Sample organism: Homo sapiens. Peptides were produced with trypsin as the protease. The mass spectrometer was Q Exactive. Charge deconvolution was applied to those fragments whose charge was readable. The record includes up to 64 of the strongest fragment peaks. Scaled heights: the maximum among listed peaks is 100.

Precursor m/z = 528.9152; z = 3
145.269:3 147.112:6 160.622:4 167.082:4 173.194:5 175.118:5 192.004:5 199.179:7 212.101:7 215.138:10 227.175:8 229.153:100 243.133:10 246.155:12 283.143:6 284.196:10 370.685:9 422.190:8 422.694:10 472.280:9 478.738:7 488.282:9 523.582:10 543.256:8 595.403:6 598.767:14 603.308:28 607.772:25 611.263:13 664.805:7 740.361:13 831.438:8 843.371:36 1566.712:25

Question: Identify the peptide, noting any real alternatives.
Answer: QELEEICHDLEAR (99%)

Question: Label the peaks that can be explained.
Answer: y1 at 175.118 | y2 at 246.155 | y4 at 488.282 | y5 at 603.308 | y6 at 740.361 | y6^2 at 370.685 | y7 at 843.371 | y7^2 at 422.190 | y8^2 at 478.738 | y9^2 at 543.256 | y10^2 at 607.772 | y10-18^2 at 598.767 | b5-18 at 611.263 | EL-28 internal at 215.138 | EL internal at 243.133

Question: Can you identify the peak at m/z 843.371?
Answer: m/z 843.371 is identified as y7, representing the last 7 residues (CHDLEAR), charge 1+.

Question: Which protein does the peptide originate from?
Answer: Myosin-9 (MYH9, P35579), residues 911 to 923.